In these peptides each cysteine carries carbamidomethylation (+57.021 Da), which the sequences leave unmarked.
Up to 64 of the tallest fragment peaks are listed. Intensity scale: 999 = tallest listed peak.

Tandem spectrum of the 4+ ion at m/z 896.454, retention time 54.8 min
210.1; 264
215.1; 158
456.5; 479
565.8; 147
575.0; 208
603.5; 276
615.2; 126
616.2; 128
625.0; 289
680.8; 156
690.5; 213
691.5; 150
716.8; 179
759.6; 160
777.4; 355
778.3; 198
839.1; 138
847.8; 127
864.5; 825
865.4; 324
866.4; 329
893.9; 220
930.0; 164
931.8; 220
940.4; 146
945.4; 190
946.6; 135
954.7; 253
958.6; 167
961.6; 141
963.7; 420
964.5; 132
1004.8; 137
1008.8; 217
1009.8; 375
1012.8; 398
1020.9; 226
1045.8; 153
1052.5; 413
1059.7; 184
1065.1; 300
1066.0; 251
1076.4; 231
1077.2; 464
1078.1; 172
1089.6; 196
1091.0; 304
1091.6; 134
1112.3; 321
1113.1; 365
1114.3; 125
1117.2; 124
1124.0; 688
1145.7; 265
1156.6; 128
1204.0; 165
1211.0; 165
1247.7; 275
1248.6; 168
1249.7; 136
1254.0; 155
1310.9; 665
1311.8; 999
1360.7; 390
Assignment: TLVDMRYPSLAIAEDIARLCESDVSSSFPALR (99%)
Modifications: only the fixed ones
Monoisotopic mass: 3581.7858 Da
Backbone bonds with an ion: 13 of 31
Measured neutral mass: 3581.787 Da
Order not fixed by the main ion series: T1-L2, M5-A11, A13-D15, I16-L19, C20-D23, P29-R32
Labelled peaks: 864.5 (y8+), 1124.0 (y30+++), 1310.9 (b23++), 456.5 (y4+), 963.7 (y9+), 1052.5 (y28+++), 1360.7 (b12+), 777.4 (y7+), 865.4 (y8+ iso1), 1112.3 (y20++), 1091.0 (y29+++), 1065.1 (b19++), 603.5 (y5+), 1247.7 (b11+), 954.7 (y17++), 1008.8 (b18++ or y27+++), 690.5 (y6+), 778.3 (y7+ iso1), 1248.6 (b11+ iso1), 958.6 (b8-H2O+), 759.6 (y7-H2O+), 215.1 (b2+), 964.5 (y9+ iso1)

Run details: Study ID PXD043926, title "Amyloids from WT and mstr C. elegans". Organism of origin: Caenorhabditis elegans. Young adult worms homogenized in NP-40 lysis buffer, Benzonase-treated; insoluble pellet washed, amyloids recovered in water washes and salted out with 200 mM NaCl; trypsin and chymotrypsin digestion; Orbitrap Fusion Lumos LC-MS/MS. Recorded for this sample: strain: N2; genotype: wild type; material: whole worms; time: young adult; extract: amyloid enrichment (water-recovered, NaCl-precipitated insoluble fraction). The protease used was trypsin. Note that the data were acquired on Orbitrap Fusion Lumos with HCD fragmentation. Fragments were measured at unit resolution, so match them within 0.5 m/z.